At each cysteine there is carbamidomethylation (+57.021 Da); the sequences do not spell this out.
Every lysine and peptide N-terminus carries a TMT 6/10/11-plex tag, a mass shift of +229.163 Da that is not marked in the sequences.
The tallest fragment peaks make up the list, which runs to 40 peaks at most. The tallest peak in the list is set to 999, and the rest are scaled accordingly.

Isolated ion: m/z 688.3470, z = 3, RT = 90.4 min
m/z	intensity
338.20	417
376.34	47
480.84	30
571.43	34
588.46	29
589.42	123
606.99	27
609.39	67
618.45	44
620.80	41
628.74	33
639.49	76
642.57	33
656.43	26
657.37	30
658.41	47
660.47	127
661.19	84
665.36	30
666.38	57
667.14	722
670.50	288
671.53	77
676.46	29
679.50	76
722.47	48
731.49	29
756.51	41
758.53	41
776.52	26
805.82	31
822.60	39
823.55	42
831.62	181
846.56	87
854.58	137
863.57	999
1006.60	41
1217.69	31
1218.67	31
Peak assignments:
863.57  b14++
667.14  y11++
338.20  y2+
854.58  b14-H2O++
846.56  b6+
609.39  y10++
722.47  y6+
618.45  b4+
823.55  y7+
620.80  b9++
756.51  b12++
1006.60  b7+
1217.69  y10+
665.36  y5+
480.84  y8++
731.49  b5+
Suggested sequence: GLM(ox)AIDCPHTGIVDYR
Confidence: 0.99
Also possible: none
Mods: oxidation on M3; Formula: C86[13C]4H144N23[15N]O27S2; Calculated monoisotopic mass: 2062.0179 Da; Precursor mass error: +0.6 ppm; Explained intensity: 64%; Source protein: L-2-hydroxyglutarate dehydrogenase, mitochondrial (L2HGDH, Q9H9P8); Neutral mass: 2062.019 Da

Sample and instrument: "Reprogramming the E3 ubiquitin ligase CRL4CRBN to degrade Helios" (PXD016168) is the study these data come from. Source species: Homo sapiens. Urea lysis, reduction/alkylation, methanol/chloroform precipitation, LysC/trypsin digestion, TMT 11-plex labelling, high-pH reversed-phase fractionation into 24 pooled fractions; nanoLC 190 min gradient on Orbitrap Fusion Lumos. Experimental condition: run type: fraction series; strain: Jurkat; material: cells; health: T-cell acute lymphoblastic leukemia cell line; time: 4 hours; tmt channels: vehicle (DMSO) x3, ALV1 1 µM, ALV2 1 µM; fraction: 13. The digesting enzyme was trypsin. Acquired on Orbitrap Fusion Lumos with CID. MS2 resolution: low (0.5 m/z tolerance).